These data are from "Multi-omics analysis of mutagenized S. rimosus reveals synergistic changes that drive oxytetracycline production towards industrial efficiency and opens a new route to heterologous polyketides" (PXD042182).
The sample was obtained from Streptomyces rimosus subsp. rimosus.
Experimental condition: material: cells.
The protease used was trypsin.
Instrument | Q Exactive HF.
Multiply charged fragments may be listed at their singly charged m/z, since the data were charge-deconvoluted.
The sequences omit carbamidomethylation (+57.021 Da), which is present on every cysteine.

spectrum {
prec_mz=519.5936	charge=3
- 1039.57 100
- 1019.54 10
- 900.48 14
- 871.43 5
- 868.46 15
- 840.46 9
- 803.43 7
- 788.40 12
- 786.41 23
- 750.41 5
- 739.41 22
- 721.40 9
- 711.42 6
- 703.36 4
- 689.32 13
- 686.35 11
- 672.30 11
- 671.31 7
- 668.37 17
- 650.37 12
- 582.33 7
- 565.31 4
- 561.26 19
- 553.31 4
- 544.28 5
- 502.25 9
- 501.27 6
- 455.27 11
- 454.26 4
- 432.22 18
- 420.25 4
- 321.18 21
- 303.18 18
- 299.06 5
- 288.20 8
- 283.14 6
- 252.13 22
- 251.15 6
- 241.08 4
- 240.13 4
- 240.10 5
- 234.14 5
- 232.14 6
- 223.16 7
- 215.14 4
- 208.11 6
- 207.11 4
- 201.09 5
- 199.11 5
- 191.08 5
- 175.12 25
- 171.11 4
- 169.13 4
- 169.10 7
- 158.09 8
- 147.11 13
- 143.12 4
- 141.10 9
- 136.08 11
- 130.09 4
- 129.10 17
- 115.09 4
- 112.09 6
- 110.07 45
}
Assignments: 175.12 y1+ +R, 232.14 y2+ +G, 303.18 y3+ +A, 432.22 y4+ +E, 561.26 y5+ +E, 689.32 y6+ +Q, 668.37 b6+, 739.41 b7+ +A, 868.46 b8+ +E, 158.09 y1-NH3+, 671.31 y6-H2O+, 672.30 y6-NH3+, 240.13 b4-NH3++, 650.37 b6-H2O+, 721.40 b7-H2O+, 215.14 a2+, 711.42 a7+, 840.46 a8+, 112.09 immonium R-NH3
Best hit: EIRPTAAEQEEAGR - high, 99%
PTMs: none | Calculated mass: 1555.7590 Da | Precursor error: -0.0 ppm | Intensity explained: 32% | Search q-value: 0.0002 | Source protein: Acyl-CoA dehydrogenase (acdA1, A0ABY3YTN0) | Residues: 32-45 | Species: Streptomyces rimosus | Measured neutral mass: 1555.759 Da